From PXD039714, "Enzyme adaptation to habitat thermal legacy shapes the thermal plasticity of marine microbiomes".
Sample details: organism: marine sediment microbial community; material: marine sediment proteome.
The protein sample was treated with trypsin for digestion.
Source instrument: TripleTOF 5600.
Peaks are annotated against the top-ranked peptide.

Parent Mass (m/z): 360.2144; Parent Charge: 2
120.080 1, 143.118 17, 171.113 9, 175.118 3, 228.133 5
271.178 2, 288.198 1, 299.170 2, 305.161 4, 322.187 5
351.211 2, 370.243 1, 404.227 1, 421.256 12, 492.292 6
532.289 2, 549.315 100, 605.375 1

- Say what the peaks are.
  175.118 = y1 +R; 322.187 = y2 +F; 421.256 = y3 +V; 492.292 = y4 +A; 549.315 = y5 +G; 171.113 = b2 +GL; 228.133 = b3 +G; 299.170 = b4 +A; 305.161 = y2-17; 404.227 = y3-17; 532.289 = y5-17; 143.118 = a2; 271.178 = a4; 351.211 = parent-18^2+; 120.080 = F immonium

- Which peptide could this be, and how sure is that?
  GLGAVFR, probability 95%

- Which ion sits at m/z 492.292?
  m/z 492.292 = y4; the last 4 residues (AVFR), charge 1+.

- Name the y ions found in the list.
  y1, y2, y3, y4 and y5.

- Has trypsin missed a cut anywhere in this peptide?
  No missed cleavages.

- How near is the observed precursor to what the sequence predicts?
  Calc. m/z 360.2136, error +2.3 ppm.